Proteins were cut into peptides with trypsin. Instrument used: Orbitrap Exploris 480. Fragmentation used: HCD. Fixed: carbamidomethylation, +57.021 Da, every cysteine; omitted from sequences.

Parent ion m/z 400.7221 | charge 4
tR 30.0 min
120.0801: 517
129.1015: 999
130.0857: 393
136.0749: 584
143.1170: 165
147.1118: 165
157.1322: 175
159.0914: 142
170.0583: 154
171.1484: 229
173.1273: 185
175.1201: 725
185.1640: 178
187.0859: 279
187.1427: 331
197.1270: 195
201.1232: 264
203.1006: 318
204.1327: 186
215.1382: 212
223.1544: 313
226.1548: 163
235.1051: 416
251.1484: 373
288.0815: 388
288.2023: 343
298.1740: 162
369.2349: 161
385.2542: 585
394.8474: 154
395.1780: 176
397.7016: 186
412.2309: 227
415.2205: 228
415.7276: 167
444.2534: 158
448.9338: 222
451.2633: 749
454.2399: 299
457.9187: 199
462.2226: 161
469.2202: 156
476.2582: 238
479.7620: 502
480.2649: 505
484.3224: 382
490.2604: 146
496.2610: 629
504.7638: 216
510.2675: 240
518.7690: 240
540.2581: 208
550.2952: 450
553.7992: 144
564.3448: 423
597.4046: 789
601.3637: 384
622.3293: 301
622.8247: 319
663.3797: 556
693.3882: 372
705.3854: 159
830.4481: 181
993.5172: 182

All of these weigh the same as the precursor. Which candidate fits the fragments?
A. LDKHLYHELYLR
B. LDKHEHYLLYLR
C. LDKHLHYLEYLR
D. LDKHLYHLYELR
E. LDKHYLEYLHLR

The answer is A. Matched b and y ions per candidate: 14 for A, 11 for B, 11 for C, 12 for D and 9 for E.

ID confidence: near certain
Peaks accounted for:
ion	m/z
y1	175.12
y2	288.20
y3	451.26
y4	564.34
y5	693.39
y6	830.45
y6(2+)	415.73
y7	993.52
y8(2+)	553.80
y9(2+)	622.33
y9(3+)	415.22
y10(3+)	457.92
y11(3+)	496.26
b7(2+)	454.24
b4-18	476.26
a2	201.12
imm(Y)	136.07